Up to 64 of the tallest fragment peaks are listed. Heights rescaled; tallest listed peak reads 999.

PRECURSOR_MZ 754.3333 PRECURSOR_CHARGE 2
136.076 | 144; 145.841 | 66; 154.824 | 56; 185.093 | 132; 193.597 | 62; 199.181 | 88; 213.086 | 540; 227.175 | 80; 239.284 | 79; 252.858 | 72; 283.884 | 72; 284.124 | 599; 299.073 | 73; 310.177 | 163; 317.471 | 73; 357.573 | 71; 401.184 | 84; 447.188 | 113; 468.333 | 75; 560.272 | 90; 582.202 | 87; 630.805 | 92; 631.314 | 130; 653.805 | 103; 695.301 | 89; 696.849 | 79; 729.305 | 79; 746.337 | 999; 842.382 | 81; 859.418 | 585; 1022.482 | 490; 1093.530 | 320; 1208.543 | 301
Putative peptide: SDPDAYIN[+0.9840]ASYYK
How sure: 98%
Monoisotopic mass: 1506.6515 Da
Precursor error: +0.4 ppm
Matched intensity: 77%
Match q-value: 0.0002
Residues the ladder does not order: S1-P3, S10-Y11, Y12-K13
Explained peaks: 136.076 Y immonium, 185.093 internal-DP-CO, 213.086 internal-DP, 284.124 internal-PDA, 310.177 y2, 447.188 internal-PDAY, 560.272 y4, 631.314 y5, 729.305 y6-NH3, 746.337 y6, 842.382 y7-NH3, 859.418 y7, 1022.482 y8, 1093.530 y9, 1208.543 y10

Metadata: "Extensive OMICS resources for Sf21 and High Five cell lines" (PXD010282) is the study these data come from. Species in the dataset: Spodoptera frugiperda and Trichoplusia ni. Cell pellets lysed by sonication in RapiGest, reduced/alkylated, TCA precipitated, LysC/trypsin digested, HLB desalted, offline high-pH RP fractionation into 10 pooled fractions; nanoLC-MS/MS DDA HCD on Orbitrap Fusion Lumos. Sample conditions: strain: High Five; material: cells; extract: tryptic peptides, high pH reversed-phase prefractionated; method: MaxQuant Andromeda peak list, HCD FTMS. Proteolysis was carried out with trypsin. Note that fragments of known charge are reported as if singly charged.